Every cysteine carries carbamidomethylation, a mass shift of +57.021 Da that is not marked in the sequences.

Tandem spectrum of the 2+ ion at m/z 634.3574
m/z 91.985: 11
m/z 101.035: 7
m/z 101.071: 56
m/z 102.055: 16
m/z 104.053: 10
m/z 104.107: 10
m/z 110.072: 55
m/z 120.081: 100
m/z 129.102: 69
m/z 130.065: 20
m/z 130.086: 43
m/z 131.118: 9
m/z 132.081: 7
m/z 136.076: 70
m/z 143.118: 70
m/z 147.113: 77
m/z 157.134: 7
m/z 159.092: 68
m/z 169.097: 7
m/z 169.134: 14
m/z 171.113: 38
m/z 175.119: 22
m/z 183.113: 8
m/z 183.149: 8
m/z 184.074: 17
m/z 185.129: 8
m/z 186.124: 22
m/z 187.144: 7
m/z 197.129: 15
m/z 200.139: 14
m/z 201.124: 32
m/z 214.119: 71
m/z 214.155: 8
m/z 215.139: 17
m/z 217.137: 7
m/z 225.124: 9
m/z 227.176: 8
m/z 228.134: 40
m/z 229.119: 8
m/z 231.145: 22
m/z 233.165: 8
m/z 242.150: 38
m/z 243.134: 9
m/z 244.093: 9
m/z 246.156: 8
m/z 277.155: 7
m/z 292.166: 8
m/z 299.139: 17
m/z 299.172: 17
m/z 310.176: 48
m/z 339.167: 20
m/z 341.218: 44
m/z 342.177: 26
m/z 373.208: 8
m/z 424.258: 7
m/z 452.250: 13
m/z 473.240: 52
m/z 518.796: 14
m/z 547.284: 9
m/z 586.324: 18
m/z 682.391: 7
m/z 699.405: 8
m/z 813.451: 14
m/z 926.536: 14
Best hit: (+43.01)-GLQLNLIYYK
Confidence in the match: 80%
Alternative assignments: none of these (confidence 20%)
Ions assigned: [(101.035, "b1"), (101.071, "immonium Q"), (129.102, "y1-H2O"), (130.086, "y1-NH3"), (136.076, "immonium Y"), (147.113, "y1"), (186.124, "a2"), (214.119, "b2"), (292.166, "y2-H2O"), (310.176, "y2"), (341.218, "int(LNL)"), (342.177, "b3"), (473.240, "y3"), (586.324, "y4"), (682.391, "b6"), (699.405, "y5"), (813.451, "y6"), (926.536, "y7")]

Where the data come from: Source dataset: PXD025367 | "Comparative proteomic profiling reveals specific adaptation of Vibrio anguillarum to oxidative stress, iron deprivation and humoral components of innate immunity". Sample details: organism: Vibrio anguillarum. Digestion was done with trypsin. Instrument: Q Exactive; fragmentation: HCD.